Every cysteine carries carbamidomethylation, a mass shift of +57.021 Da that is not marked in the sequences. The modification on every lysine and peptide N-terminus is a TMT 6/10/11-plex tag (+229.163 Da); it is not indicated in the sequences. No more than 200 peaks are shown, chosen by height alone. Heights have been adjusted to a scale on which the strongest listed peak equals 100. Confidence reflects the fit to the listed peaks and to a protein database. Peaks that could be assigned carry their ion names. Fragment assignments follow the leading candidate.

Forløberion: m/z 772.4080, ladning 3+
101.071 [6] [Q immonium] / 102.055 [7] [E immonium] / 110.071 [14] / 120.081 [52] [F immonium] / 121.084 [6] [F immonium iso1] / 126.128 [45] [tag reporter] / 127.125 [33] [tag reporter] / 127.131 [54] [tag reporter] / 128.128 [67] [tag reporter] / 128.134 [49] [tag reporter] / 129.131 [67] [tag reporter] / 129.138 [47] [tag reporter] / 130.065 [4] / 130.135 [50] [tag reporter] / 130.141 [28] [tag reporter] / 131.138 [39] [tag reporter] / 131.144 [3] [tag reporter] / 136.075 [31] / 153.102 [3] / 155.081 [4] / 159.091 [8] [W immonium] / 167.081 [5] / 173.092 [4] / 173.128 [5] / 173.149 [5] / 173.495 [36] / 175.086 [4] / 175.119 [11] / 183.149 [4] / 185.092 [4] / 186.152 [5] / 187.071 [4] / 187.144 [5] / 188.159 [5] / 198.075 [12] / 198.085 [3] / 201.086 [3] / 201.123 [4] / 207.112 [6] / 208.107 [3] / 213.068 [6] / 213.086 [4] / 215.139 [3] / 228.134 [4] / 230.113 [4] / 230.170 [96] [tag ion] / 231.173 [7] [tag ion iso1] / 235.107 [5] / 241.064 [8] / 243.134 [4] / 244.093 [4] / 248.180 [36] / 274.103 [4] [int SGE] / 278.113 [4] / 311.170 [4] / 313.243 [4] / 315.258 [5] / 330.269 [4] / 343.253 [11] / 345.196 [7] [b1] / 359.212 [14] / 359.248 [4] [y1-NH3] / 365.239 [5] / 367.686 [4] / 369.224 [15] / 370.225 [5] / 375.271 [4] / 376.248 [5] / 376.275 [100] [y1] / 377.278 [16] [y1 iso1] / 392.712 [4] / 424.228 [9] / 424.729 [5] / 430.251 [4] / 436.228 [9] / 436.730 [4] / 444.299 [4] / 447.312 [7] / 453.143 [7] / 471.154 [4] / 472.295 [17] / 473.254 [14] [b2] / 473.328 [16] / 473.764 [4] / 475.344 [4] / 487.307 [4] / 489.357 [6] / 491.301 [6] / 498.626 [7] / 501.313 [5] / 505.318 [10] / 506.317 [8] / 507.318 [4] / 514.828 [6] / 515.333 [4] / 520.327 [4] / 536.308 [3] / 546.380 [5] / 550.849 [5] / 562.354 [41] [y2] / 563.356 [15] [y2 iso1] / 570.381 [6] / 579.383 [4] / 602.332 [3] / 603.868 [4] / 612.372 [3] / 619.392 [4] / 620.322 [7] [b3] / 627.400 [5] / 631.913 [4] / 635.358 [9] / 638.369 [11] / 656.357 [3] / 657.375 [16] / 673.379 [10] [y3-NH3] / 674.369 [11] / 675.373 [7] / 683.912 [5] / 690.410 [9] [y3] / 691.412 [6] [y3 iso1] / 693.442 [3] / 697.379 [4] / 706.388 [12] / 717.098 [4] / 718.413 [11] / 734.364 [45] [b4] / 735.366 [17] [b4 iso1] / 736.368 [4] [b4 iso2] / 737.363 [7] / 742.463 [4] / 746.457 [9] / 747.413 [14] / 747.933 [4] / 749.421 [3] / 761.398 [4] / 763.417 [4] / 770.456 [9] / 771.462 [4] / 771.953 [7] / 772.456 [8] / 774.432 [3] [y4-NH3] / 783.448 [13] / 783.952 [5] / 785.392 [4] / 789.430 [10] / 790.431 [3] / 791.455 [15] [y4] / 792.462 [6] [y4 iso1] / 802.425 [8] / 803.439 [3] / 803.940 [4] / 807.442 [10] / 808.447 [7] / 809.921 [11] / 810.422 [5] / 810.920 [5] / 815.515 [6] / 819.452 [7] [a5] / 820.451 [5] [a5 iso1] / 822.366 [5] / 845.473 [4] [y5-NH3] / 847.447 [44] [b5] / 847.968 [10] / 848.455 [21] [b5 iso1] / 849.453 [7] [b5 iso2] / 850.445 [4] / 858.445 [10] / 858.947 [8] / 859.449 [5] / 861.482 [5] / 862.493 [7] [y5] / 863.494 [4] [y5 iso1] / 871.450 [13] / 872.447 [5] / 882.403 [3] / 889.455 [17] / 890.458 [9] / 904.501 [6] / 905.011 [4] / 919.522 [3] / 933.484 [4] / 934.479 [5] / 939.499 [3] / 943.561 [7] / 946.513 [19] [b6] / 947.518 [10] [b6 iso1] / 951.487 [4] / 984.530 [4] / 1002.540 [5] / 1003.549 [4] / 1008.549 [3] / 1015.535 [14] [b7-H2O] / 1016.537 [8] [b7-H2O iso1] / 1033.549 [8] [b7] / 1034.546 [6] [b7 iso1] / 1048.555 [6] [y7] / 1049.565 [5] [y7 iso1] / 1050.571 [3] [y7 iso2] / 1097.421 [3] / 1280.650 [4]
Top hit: DQFNLVSFSGEATQWK [very high]
Elemental formula: C100[13C]8H161N23[15N]2O31
Precursor mass error: +1.0 ppm
Bond coverage: 13 of 15
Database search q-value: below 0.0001
Observed mass: 2314.202 Da
Stretches of unproven order: F8-S9, G10-E11

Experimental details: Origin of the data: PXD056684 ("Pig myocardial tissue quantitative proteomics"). The origin of the sample is Sus scrofa domesticus. The enzyme used for digestion was trypsin. Setup: Orbitrap Fusion, HCD.